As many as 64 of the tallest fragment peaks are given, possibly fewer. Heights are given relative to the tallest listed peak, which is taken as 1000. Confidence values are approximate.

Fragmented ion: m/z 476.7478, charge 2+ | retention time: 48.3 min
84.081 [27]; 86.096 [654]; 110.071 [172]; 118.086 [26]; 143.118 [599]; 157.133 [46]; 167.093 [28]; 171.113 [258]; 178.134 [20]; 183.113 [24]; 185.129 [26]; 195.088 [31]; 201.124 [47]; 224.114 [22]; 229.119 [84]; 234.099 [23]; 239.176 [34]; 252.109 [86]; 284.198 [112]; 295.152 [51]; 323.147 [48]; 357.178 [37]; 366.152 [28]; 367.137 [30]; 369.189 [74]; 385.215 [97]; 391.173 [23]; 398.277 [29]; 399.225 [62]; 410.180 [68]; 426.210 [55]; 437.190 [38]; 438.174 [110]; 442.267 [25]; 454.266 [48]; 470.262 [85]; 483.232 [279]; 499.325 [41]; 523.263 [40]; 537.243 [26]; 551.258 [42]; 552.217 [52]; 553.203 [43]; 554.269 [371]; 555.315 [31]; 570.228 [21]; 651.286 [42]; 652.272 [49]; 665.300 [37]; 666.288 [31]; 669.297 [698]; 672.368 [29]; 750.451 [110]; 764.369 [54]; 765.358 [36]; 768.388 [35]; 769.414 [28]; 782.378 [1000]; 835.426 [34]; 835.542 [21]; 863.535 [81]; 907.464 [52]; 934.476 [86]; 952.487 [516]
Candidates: {"GILDAGGHNV": "high, 99%"}
Modifications: none; Elemental formula: C40H65N13O14; Matched intensity: 79%; Cleavages seen: 7 of 9; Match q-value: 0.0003; Measured neutral mass: 951.481 Da
Annotated peaks: y1 +V 118.086, y3 +HN 369.189, y4 +G 426.210, y5 +G 483.232, y6 +A 554.269, y7 +D 669.297, y8 +L 782.378, b2 +GI 171.113, b3 +L 284.198, b4 +D 399.225, b5 +A 470.262, y6-NH3 537.243, y7-H2O 651.286, y7-NH3 652.272, y8-H2O 764.369, y8-NH3 765.358, a2 143.118, a5 442.267, parent 952.487, internal-GH-CO 167.093, internal-GH 195.088, internal-LD-CO 201.124, internal-HN-CO 224.114, internal-LD 229.119, internal-HN 252.109, internal-AGGH 323.147, internal-LDAG 357.178, internal-GGHN 366.152, L/I immonium 86.096, H immonium 110.071

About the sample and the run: In terms of species, the sample is from Homo sapiens. The sample: run type: fraction series; strain: SK-N-MC expressing HLA-A*02:01; material: cells; health: Ewing sarcoma; treatment: untreated; extract: HLA class I peptides (bb7.2 immunoprecipitation); fraction: 6. The peptides went into the measurement without being digested by a protease. Instrument = Orbitrap Fusion.